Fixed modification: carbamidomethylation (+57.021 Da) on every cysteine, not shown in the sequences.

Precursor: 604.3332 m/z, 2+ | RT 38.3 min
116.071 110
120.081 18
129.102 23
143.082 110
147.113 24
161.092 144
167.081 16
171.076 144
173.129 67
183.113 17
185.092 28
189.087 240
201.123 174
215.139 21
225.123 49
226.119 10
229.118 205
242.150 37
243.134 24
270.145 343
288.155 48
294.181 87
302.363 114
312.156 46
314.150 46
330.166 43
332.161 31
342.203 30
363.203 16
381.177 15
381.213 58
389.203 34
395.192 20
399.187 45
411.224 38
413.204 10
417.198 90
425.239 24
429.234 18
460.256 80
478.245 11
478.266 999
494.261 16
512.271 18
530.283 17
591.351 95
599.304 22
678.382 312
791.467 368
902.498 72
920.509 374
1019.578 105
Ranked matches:
- STVELSIPSFK (99%)
Monoisotopic mass: 1206.6496 Da
Mass error: +1.9 ppm
Measured neutral mass: 1206.652 Da
Order not fixed by the main ion series: S1-T2
Identified fragments: 147.113 (y1); 294.181 (y2); 381.213 (y3); 478.266 (y4); 591.351 (y5); 678.382 (y6); 791.467 (y7); 920.509 (y8); 1019.578 (y9); 189.087 (b2); 288.155 (b3); 417.198 (b4); 530.283 (b5); 129.102 (y1-H2O); 363.203 (y3-H2O); 460.256 (y4-H2O); 902.498 (y8-H2O); 171.076 (b2-H2O); 270.145 (b3-H2O); 399.187 (b4-H2O); 512.271 (b5-H2O); 599.304 (b6-H2O); 161.092 (a2); 389.203 (a4); 167.081 (int(PS-H2O)); 173.129 (int(TV-CO)); 183.113 (int(TV-H2O)); 185.092 (int(PS)); 201.123 (int(TV)); 215.139 (int(EL-CO)); 225.123 (int(EL-H2O)); 229.118 (int(VE)); 243.134 (int(EL)); 312.156 (int(TVE-H2O)); 314.150 (int(PSF-H2O)); 330.166 (int(TVE)); 332.161 (int(PSF)); 342.203 (int(VEL)); 429.234 (int(VELS)); 120.081 (imm(F))

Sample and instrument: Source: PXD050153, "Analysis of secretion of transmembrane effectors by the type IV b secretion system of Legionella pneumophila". This sample is of Legionella pneumophila origin. enzyme=trypsin. Instrument used: Q Exactive. Fragmentation used: HCD.